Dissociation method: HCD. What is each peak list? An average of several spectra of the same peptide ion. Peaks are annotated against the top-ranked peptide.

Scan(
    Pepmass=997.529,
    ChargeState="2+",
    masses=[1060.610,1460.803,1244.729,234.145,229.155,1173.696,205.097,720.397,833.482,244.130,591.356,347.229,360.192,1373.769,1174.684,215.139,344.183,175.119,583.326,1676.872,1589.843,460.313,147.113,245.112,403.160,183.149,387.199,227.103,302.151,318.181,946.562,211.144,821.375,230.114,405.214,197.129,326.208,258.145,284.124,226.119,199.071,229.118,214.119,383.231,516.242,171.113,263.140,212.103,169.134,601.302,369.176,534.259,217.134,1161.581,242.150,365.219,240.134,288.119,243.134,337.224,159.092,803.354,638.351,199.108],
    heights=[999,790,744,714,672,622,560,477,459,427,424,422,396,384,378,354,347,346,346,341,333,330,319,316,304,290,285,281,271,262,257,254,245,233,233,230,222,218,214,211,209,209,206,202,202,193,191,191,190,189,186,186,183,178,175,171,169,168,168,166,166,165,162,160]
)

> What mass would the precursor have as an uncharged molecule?
With 1.00728 as the proton mass, (m/z − 1.00728) × 2 = 1993.043 Da.

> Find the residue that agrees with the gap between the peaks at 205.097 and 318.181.
A gap of 113.084 fits leucine or isoleucine (L/I), residue mass 113.084.

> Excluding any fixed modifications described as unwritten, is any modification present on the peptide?
None to report.

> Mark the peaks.
y1 at 147.113; internal-GL at 171.113; b2 at 205.097; internal-LE-CO at 215.139; y2 at 234.145; internal-GLS-H2O at 240.134; internal-LE at 243.134; internal-GLS at 258.145; internal-SEA at 288.119; b3 at 318.181; y3 at 347.229; b4-H2O at 387.199; b4 at 405.214; y4 at 460.313; b5-H2O at 516.242; b5 at 534.259; y5 at 591.356; y6 at 720.397; b8-H2O at 803.354; b8 at 821.375; y7 at 833.482; y8 at 946.562; y9 at 1060.610; b11 at 1161.581; y10 at 1173.696; y10 iso1 at 1174.684; y11 at 1244.729; y12 at 1373.769; y13 at 1460.803; y14 at 1589.843; y15 at 1676.872

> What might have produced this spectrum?
FGLSESEAINLLEMLISK
Est. probability: 0.99

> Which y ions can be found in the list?
y1, y2, y3, y4, y5, y6, y7, y8, y9, y10, y11, y12, y13, y14 and y15.

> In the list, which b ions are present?
b2, b3, b4, b5, b8 and b11.

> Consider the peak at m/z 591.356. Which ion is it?
The peak at m/z 591.356 is y5: the last 5 residues (MLISK), charge 1+.